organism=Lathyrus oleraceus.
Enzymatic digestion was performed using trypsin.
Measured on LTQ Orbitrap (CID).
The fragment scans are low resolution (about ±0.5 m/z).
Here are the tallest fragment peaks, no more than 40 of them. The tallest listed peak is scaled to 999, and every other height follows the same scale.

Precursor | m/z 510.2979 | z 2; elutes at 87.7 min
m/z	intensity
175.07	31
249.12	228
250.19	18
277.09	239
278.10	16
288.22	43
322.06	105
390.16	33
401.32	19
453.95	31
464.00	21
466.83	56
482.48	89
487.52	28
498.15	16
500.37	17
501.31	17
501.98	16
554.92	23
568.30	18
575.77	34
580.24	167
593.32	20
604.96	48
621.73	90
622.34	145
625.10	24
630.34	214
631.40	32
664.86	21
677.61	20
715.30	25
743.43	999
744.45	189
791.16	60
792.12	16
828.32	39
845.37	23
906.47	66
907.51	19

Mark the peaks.
175.07 y(1) +R; 288.22 y(2) +I; 401.32 y(3) +L; 630.34 y(5) +DN; 743.43 y(6) +L; 906.47 y(7) +Y; 453.95 y(7)++; 277.09 b(2) +IY; 390.16 b(3) +L; 845.37 b(7); 715.30 b(6)-NH3; 249.12 a(2); 631.40 y(5) 13C; 744.45 y(6) 13C; 907.51 y(7) 13C

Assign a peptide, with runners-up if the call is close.
IYLDNLIR
How sure: 99%
Not ruled out: n/a

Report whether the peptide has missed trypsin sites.
Missed cleavages: none.

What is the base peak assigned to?
Ion y(6) is the peak at m/z 743.43: the last 6 residues (LDNLIR), charge 1+.